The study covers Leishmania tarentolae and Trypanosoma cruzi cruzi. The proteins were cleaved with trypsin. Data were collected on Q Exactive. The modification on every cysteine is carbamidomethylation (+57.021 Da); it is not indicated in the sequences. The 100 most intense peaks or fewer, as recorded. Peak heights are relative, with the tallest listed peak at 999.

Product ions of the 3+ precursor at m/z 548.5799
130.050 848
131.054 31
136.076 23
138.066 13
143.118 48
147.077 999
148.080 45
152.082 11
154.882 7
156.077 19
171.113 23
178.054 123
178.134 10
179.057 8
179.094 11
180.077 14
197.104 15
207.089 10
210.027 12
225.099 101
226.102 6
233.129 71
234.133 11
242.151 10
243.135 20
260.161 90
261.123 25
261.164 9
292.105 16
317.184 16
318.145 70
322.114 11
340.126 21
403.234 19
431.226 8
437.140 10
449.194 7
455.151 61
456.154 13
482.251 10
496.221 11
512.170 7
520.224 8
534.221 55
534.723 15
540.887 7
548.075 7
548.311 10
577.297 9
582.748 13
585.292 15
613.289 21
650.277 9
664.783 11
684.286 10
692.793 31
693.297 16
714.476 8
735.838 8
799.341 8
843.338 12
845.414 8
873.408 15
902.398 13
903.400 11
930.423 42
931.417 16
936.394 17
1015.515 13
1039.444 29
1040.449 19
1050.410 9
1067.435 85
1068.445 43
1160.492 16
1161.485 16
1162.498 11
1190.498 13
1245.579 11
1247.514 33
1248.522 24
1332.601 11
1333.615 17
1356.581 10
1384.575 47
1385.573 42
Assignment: HSDDGPRGNMPYGLQ (secure)
Modifications: none | Theoretical neutral mass: 1642.7158 Da | Mass error: +1.3 ppm | Matched intensity: 81% | Bonds covered: 10 of 14 | Protein: Rhodanese domain-containing protein (LtaPh_3035700, A0A640KTV9) | Species: Leishmania tarentolae | Observed mass: 1642.718 Da
Fragment ions: y1-NH3 (130.050); y1-NH3 isotope (131.054); imm. Y (136.076); GL-CO internal (143.118); y1 (147.077); y1 isotope (148.080); GL internal (171.113); a2 (197.104); b2-H2O (207.089); b2 (225.099); b2 isotope (226.102); PY-CO internal (233.129); PY-CO internal isotope (234.133); y2-H2O (242.151); y2-NH3 (243.135); y2 (260.161); PY internal (261.123); y2 isotope (261.164); y3 (317.184); PYG internal (318.145); b3-H2O (322.114); b3 (340.126); b4-H2O (437.140); b4 (455.151); b4 isotope (456.154); b5 (512.170); b10++ (534.221); b10++ isotope (534.723); y5 (577.297); b11++ (582.748); b13++ (692.793); b13++ isotope (693.297); b9 (936.394); a10 (1039.444); a10 isotope (1040.449); b10-NH3 (1050.410); b10 (1067.435); b10 isotope (1068.445); a13 (1356.581); b13 (1384.575); b13 isotope (1385.573)